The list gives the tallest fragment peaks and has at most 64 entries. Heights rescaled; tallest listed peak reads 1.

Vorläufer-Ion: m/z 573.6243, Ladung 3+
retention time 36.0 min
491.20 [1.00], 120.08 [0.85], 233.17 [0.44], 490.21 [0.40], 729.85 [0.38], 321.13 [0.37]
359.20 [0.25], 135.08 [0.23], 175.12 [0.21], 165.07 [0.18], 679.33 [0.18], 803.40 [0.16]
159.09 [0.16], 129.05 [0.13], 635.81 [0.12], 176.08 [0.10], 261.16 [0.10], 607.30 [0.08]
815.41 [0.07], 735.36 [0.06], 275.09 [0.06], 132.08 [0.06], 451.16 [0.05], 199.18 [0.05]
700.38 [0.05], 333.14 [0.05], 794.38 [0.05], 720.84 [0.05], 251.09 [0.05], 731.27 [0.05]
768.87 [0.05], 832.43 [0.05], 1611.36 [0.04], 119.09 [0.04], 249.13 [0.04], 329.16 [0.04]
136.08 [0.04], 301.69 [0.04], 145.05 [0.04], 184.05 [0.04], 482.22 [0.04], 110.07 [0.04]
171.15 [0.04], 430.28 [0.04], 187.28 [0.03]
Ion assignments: 175.12 (y1), 430.28 (y3), 359.20 (y6++), 832.43 (y7), 607.30 (y10++), 635.81 (y11++), 679.33 (y12++), 729.85 (y13++), 803.40 (y14++), 261.16 (b2), 700.38 (y6-NH3), 815.41 (y7-NH3), 720.84 (y13-H2O++), 794.38 (y14-H2O++), 233.17 (a2), 249.13 (int(FT)), 333.14 (int(TSGS)), 120.08 (imm F)
Candidate peptides:
  IFTSGSFFDSAEVRR 99%
PTMs: none; Error: +5.0 ppm; Bonds covered: 9 of 14; Protein: TIGR01210 family radical SAM protein (PFDSM3638_10245, A0A5C0XUQ4); Protein positions: 75-89; Observed mass: 1717.851 Da; Residues the ladder does not order: S6-F8, S10-E12, V13-R14

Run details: Source organism: Pyrococcus furiosus. The sample: material: His-tag affinity eluate from cell lysate; genotype: His-tagged rpoD (RNA polymerase subunit D); treatment: pulldown bait: His-tagged RNA polymerase; time: 12 hours growth; medium: half-strength SME with yeast extract, peptone, pyruvate; setting: 95 °C, anaerobic. Digestion protease: trypsin. The peptides were measured on Q Exactive HF.